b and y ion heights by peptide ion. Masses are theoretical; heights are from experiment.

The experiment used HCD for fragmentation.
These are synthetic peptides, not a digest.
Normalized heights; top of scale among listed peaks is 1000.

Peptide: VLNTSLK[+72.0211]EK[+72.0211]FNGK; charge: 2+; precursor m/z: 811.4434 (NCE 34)
[
mass_to_charge 1409.727; rel 259; assignment y11
mass_to_charge 1194.636; rel 385; assignment y9
mass_to_charge 1107.604; rel 574; assignment y8
mass_to_charge 994.520; rel 472; assignment y7
mass_to_charge 794.404; rel 514; assignment y6
mass_to_charge 665.362; rel 255; assignment y5
mass_to_charge 465.246; rel 295; assignment y4
mass_to_charge 428.250; rel 412; assignment b4
mass_to_charge 318.177; rel 263; assignment y3
mass_to_charge 213.160; rel 417; assignment b2
mass_to_charge 204.134; rel 230; assignment y2
mass_to_charge 147.113; rel 1000; assignment y1
]

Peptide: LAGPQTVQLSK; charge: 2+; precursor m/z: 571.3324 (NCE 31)
[
mass_to_charge 1028.573; rel 224; assignment y10
mass_to_charge 995.552; rel 9; assignment b10
mass_to_charge 957.536; rel 480; assignment y9
mass_to_charge 908.520; rel 7; assignment b9
mass_to_charge 900.515; rel 203; assignment y8
mass_to_charge 803.462; rel 213; assignment y7
mass_to_charge 795.436; rel 69; assignment b8
mass_to_charge 675.404; rel 569; assignment y6
mass_to_charge 667.377; rel 10; assignment b7
mass_to_charge 574.356; rel 356; assignment y5
mass_to_charge 568.309; rel 10; assignment b6
mass_to_charge 514.790; rel 97; assignment y10^2
mass_to_charge 479.272; rel 582; assignment y9^2
mass_to_charge 475.287; rel 436; assignment y4
mass_to_charge 467.261; rel 6; assignment b5
mass_to_charge 450.761; rel 927; assignment y8^2
mass_to_charge 402.235; rel 12; assignment y7^2
mass_to_charge 347.229; rel 321; assignment y3
mass_to_charge 242.150; rel 380; assignment b3
mass_to_charge 234.145; rel 435; assignment y2
mass_to_charge 185.128; rel 358; assignment b2
mass_to_charge 147.113; rel 1000; assignment y1
]

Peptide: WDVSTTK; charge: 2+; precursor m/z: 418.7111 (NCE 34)
[
mass_to_charge 650.336; rel 1000; assignment y6
mass_to_charge 535.309; rel 508; assignment y5
mass_to_charge 436.240; rel 649; assignment y4
mass_to_charge 349.208; rel 322; assignment y3
mass_to_charge 302.114; rel 128; assignment b2
mass_to_charge 268.158; rel 19; assignment y5^2
mass_to_charge 248.160; rel 636; assignment y2
mass_to_charge 147.113; rel 517; assignment y1
]

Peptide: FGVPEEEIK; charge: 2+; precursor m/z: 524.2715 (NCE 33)
[
mass_to_charge 900.467; rel 103; assignment y8
mass_to_charge 843.446; rel 45; assignment y7
mass_to_charge 744.377; rel 1000; assignment y6
mass_to_charge 647.325; rel 74; assignment y5
mass_to_charge 518.282; rel 92; assignment y4
mass_to_charge 422.227; rel 17; assignment y7^2
mass_to_charge 389.239; rel 35; assignment y3
mass_to_charge 372.692; rel 277; assignment y6^2
mass_to_charge 304.166; rel 38; assignment b3
mass_to_charge 260.197; rel 82; assignment y2
mass_to_charge 205.097; rel 432; assignment b2
mass_to_charge 147.113; rel 103; assignment y1
]

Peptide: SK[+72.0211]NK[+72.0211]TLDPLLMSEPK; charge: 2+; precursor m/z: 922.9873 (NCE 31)
[
mass_to_charge 1557.819; rel 373; assignment y13
mass_to_charge 1443.776; rel 131; assignment y12
mass_to_charge 1243.660; rel 551; assignment y11
mass_to_charge 1142.613; rel 505; assignment y10
mass_to_charge 1029.529; rel 489; assignment y9
mass_to_charge 931.473; rel 76; assignment b7
mass_to_charge 914.502; rel 724; assignment y8
mass_to_charge 817.449; rel 15; assignment y7
mass_to_charge 816.446; rel 30; assignment b6
mass_to_charge 801.408; rel 7; assignment b13^2
mass_to_charge 779.413; rel 12; assignment y13^2
mass_to_charge 704.365; rel 111; assignment y6
mass_to_charge 703.362; rel 51; assignment b5
mass_to_charge 693.371; rel 11; assignment b11^2
mass_to_charge 602.314; rel 509; assignment b4
mass_to_charge 591.281; rel 400; assignment y5
mass_to_charge 571.309; rel 124; assignment b9^2
mass_to_charge 515.268; rel 100; assignment y9^2
mass_to_charge 514.767; rel 87; assignment b8^2
mass_to_charge 460.240; rel 303; assignment y4
mass_to_charge 402.198; rel 427; assignment b3
mass_to_charge 373.208; rel 50; assignment y3
mass_to_charge 288.155; rel 1000; assignment b2
mass_to_charge 244.166; rel 636; assignment y2
mass_to_charge 147.113; rel 275; assignment y1
]

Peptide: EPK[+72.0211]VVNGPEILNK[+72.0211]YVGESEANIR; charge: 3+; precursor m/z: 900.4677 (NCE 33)
[
mass_to_charge 1564.797; rel 139; assignment y13
mass_to_charge 1451.713; rel 128; assignment y12
mass_to_charge 1337.670; rel 104; assignment y11
mass_to_charge 1137.553; rel 512; assignment y10
mass_to_charge 1135.599; rel 136; assignment b10
mass_to_charge 1022.515; rel 97; assignment b9
mass_to_charge 974.490; rel 577; assignment y9
mass_to_charge 875.422; rel 1000; assignment y8
mass_to_charge 818.400; rel 165; assignment y7
mass_to_charge 689.358; rel 292; assignment y6
mass_to_charge 602.326; rel 103; assignment y5
mass_to_charge 473.283; rel 118; assignment y4
mass_to_charge 402.246; rel 57; assignment y3
mass_to_charge 288.203; rel 102; assignment y2
mass_to_charge 227.103; rel 122; assignment b2
mass_to_charge 175.119; rel 478; assignment y1
]

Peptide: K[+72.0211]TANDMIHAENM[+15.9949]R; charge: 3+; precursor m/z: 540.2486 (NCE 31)
[
mass_to_charge 1246.530; rel 12; assignment y10
mass_to_charge 1183.541; rel 26; assignment b10
mass_to_charge 1132.487; rel 34; assignment y9
mass_to_charge 1017.460; rel 25; assignment y8
mass_to_charge 886.420; rel 209; assignment y7
mass_to_charge 773.336; rel 947; assignment y6
mass_to_charge 733.319; rel 72; assignment b6
mass_to_charge 709.811; rel 683; assignment y12^2
mass_to_charge 659.287; rel 1000; assignment y11^2
mass_to_charge 649.296; rel 21; assignment b11^2
mass_to_charge 636.277; rel 732; assignment y5
mass_to_charge 623.769; rel 290; assignment y10^2
mass_to_charge 602.278; rel 203; assignment b5
mass_to_charge 592.274; rel 131; assignment b10^2
mass_to_charge 566.747; rel 160; assignment y9^2
mass_to_charge 565.240; rel 278; assignment y4
mass_to_charge 527.753; rel 13; assignment b9^2
mass_to_charge 509.234; rel 212; assignment y8^2
mass_to_charge 492.234; rel 125; assignment b8^2
mass_to_charge 487.251; rel 40; assignment b4
mass_to_charge 443.714; rel 89; assignment y7^2
mass_to_charge 436.197; rel 176; assignment y3
mass_to_charge 387.172; rel 812; assignment y6^2
mass_to_charge 373.208; rel 135; assignment b3
mass_to_charge 367.163; rel 13; assignment b6^2
mass_to_charge 322.154; rel 63; assignment y2
mass_to_charge 318.642; rel 11; assignment y5^2
mass_to_charge 302.171; rel 437; assignment b2
mass_to_charge 301.643; rel 17; assignment b5^2
mass_to_charge 187.108; rel 3; assignment b3^2
mass_to_charge 175.119; rel 210; assignment y1
]

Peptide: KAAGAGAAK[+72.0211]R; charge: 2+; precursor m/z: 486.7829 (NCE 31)
[
mass_to_charge 574.331; rel 62; assignment y5
mass_to_charge 527.294; rel 32; assignment b7
mass_to_charge 517.309; rel 1000; assignment y4
mass_to_charge 456.257; rel 57; assignment b6
mass_to_charge 446.272; rel 545; assignment y3
mass_to_charge 399.235; rel 109; assignment b5
mass_to_charge 375.235; rel 291; assignment y2
mass_to_charge 351.698; rel 5; assignment y7^2
mass_to_charge 299.669; rel 25; assignment b8^2
mass_to_charge 271.176; rel 209; assignment b3
mass_to_charge 200.139; rel 282; assignment b2
mass_to_charge 175.119; rel 975; assignment y1
]

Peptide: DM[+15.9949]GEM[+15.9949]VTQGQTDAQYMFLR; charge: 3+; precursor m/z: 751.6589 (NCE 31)
[
mass_to_charge 1329.626; rel 134; assignment y11
mass_to_charge 1144.546; rel 706; assignment y9
mass_to_charge 1109.424; rel 27; assignment b10
mass_to_charge 1043.498; rel 460; assignment y8
mass_to_charge 967.443; rel 69; assignment y16^2
mass_to_charge 928.471; rel 274; assignment y7
mass_to_charge 857.434; rel 572; assignment y6
mass_to_charge 829.404; rel 27; assignment y14^2
mass_to_charge 796.285; rel 116; assignment b7
mass_to_charge 729.375; rel 479; assignment y5
mass_to_charge 695.237; rel 283; assignment b6
mass_to_charge 665.316; rel 83; assignment y11^2
mass_to_charge 596.169; rel 509; assignment b5
mass_to_charge 566.312; rel 480; assignment y4
mass_to_charge 449.134; rel 26; assignment b4
mass_to_charge 435.271; rel 186; assignment y3
mass_to_charge 429.221; rel 230; assignment y6^2
mass_to_charge 365.191; rel 55; assignment y5^2
mass_to_charge 320.091; rel 48; assignment b3
mass_to_charge 288.203; rel 253; assignment y2
mass_to_charge 263.070; rel 102; assignment b2
mass_to_charge 175.119; rel 1000; assignment y1
]

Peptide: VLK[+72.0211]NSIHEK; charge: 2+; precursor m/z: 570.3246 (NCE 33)
[
mass_to_charge 1040.573; rel 157; assignment y8
mass_to_charge 927.489; rel 1000; assignment y7
mass_to_charge 727.373; rel 605; assignment y6
mass_to_charge 613.330; rel 207; assignment y5
mass_to_charge 526.298; rel 72; assignment y4
mass_to_charge 520.790; rel 372; assignment y8^2
mass_to_charge 464.248; rel 430; assignment y7^2
mass_to_charge 413.276; rel 170; assignment b3
mass_to_charge 413.214; rel 382; assignment y3
mass_to_charge 276.155; rel 81; assignment y2
mass_to_charge 213.160; rel 232; assignment b2
mass_to_charge 147.113; rel 91; assignment y1
]